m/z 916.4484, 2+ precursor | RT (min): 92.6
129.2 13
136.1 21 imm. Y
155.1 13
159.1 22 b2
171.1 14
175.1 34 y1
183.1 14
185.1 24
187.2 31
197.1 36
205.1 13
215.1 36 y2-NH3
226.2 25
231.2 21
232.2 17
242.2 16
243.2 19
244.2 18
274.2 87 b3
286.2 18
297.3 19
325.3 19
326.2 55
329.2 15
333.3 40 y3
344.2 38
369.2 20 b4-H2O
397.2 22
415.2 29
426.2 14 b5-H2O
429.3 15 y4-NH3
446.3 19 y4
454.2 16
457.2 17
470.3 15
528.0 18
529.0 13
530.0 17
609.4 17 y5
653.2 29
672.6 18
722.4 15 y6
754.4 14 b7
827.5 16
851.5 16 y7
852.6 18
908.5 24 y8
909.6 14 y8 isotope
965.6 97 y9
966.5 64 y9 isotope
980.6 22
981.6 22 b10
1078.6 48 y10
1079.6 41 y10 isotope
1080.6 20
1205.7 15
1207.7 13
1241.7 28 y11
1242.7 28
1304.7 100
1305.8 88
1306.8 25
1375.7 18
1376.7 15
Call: TGDLGM(ox)YLGGELYITGR - 99%
Formula: C80H126N20O27S | Calculated mass: 1830.8822 Da | Bond coverage: 12 of 16 | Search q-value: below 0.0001 | Neutral mass: 1830.882 Da

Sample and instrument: The sample was taken from Mycolicibacterium smegmatis. The sample: material: whole cells; medium: Middlebrook 7H9; time: mid-exponential phase (OD600 0.8); genotype: wild type. Proteolytic enzyme: trypsin. The instrument in this experiment was Orbitrap Fusion. Fragment masses are of low resolution, good to about 0.5 m/z.